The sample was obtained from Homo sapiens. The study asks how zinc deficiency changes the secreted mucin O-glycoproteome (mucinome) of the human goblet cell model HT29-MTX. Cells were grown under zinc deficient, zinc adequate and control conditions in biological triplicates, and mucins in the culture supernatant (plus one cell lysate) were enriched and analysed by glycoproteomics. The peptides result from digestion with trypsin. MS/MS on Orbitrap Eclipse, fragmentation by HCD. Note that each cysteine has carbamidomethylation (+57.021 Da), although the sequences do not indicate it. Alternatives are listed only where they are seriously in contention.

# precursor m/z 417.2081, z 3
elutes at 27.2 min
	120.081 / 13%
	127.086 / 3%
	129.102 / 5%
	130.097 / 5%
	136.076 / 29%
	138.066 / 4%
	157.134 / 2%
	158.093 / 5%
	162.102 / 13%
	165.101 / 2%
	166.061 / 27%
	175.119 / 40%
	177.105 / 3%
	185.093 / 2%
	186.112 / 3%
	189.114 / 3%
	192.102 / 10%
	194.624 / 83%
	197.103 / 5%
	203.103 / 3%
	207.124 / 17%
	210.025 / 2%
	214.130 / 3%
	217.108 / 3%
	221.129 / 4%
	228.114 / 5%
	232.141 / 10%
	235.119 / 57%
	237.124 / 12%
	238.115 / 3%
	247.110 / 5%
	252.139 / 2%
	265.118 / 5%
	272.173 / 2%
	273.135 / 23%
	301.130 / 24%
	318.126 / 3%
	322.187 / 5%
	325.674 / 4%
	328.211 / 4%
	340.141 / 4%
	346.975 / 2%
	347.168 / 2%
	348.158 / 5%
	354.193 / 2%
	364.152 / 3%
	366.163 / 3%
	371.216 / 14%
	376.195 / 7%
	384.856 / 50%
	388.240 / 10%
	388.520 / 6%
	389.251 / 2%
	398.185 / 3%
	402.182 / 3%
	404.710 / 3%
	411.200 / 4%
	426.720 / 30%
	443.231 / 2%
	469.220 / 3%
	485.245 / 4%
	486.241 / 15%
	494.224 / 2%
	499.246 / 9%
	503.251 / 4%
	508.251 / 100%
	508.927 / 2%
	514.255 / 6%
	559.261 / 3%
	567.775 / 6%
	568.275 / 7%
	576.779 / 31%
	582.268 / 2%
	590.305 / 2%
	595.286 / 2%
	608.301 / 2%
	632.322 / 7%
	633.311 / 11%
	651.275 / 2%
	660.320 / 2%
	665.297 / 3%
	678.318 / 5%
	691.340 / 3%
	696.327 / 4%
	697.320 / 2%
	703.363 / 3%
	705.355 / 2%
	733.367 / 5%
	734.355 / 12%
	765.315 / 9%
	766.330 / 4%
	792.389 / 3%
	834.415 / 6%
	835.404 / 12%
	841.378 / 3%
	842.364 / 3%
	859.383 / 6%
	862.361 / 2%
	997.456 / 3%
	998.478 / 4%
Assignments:
y1 +R	175.119
y3 +GR	388.240
y3(2+)	194.624
y4(2+) +D	252.139
y5(2+) +F	325.674
y6(2+) +T	376.195
y7(2+) +T	426.720
y8(2+) +Y	508.251
y9(2+) +H	576.779
y9(3+)	384.856
b2 +PH	235.119
b3 +Y	398.185
b7	862.361
y1-17	158.093
y3-17	371.216
y3-17(2+)	186.112
y4-17	486.241
y5-18	632.322
y5-17	633.311
y6-18	733.367
y6-17	734.355
y7-18	834.415
y7-17	835.404
y8-17	998.478
y8-18(2+)	499.246
y9-18(2+)	567.775
y9-17(2+)	568.275
b2-18	217.108
b5-18	582.268
a2	207.124
parent-18(3+)	411.200
internal TT-18	185.093
internal TT	203.103
internal GR	214.130
internal YT-28	237.124
internal YT	265.118
internal HY-28	273.135
internal HY	301.130
internal YTT-18	348.158
internal TFD	364.152
internal YTT	366.163
immonium F	120.081
immonium Y	136.076
Candidate: PHYTTFDGRR - 0.99
Modifications: none | Elemental formula: C55H80N18O16 | Calculated mass: 1248.6000 Da | Error: +2.0 ppm | Share of listed intensity explained: 74% | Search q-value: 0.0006 | Source protein: IgGFc-binding protein (FCGBP, Q9Y6R7) | Termini: one end was not made by the enzyme | Residues the ladder does not order: G8-R9